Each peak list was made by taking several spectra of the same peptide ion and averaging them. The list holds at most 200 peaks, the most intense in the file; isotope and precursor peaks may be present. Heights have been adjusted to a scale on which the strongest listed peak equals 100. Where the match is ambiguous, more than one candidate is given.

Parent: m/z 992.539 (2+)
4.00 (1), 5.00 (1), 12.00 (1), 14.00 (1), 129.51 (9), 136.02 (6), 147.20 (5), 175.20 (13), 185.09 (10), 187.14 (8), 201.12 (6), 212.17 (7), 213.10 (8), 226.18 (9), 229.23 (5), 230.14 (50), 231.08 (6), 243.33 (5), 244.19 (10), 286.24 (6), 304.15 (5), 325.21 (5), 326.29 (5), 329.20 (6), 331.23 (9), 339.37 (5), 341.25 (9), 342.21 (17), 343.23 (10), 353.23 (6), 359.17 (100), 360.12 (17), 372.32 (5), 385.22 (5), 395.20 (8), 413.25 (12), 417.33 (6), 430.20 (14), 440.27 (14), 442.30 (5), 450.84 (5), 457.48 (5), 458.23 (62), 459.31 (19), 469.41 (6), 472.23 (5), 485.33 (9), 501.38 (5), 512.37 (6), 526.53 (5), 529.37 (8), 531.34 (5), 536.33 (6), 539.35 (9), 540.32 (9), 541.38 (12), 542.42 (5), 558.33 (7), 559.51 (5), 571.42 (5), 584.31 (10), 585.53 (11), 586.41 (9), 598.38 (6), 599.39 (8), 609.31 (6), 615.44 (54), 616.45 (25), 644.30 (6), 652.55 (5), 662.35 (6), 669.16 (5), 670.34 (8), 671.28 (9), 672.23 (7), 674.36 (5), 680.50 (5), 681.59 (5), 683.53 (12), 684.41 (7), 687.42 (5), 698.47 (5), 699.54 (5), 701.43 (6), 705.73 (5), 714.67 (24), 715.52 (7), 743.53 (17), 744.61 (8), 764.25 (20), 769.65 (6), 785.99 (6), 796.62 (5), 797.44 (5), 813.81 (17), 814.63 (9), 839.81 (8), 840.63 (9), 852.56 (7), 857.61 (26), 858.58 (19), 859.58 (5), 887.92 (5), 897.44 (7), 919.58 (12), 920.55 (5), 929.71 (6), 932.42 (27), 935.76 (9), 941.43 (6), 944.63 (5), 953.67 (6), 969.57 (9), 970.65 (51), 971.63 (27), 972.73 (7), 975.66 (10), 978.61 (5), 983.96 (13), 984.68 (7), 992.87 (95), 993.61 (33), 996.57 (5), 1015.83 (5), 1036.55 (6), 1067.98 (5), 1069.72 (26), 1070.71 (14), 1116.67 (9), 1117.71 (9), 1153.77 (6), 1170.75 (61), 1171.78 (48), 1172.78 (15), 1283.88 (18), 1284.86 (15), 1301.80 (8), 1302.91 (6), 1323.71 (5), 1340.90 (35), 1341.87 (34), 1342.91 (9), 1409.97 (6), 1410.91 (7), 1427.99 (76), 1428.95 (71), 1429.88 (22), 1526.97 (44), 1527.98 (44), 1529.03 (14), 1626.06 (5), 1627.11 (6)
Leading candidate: DNEVVSGITVLNKPTLER, 99%
PTMs: none
Calculated mass: 1983.0637 Da
Share of listed intensity explained: 61%
Residues the ladder does not order: D1-N2, P14-T15
Ion assignments:
y1: 175.20
b2-H2O: 212.17
b2-NH3: 213.10
b2: 230.14
y2-H2O: 286.24
y2: 304.15
a3: 331.23
b3-H2O: 341.25
b3-NH3: 342.21
b3: 359.17
b3+i: 360.12
y3: 417.33
a4: 430.20
b4-H2O: 440.27
b4: 458.23
b4+i: 459.31
y4-NH3: 501.38
a5: 529.37
b5-H2O: 539.35
y5-NH3: 598.38
y5: 615.44
y5+i: 616.45
b6: 644.30
b7: 701.43
y13(2+): 714.67
y6: 743.53
y6+i: 744.61
y14(2+): 764.25
b8-NH3: 797.44
y15(2+): 813.81
y7-NH3: 840.63
y7: 857.61
y7+i: 858.58
b9-H2O: 897.44
y8-NH3: 953.67
y8: 970.65
y8+i: 971.63
b10-H2O: 996.57
y9: 1069.72
y9+i: 1070.71
y10-NH3: 1153.77
y10: 1170.75
y10+i: 1171.78
y11: 1283.88
y11+i: 1284.86
y12: 1340.90
y12+i: 1341.87
y13-H2O: 1409.97
y13-NH3: 1410.91
y13: 1427.99
y13+i: 1428.95
y14: 1526.97
y14+i: 1527.98
y15: 1626.06
y15+i: 1627.11

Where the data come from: Species of origin: Zea mays. Fragmentation used: HCD. Expect fragment mass errors of up to 0.5 m/z.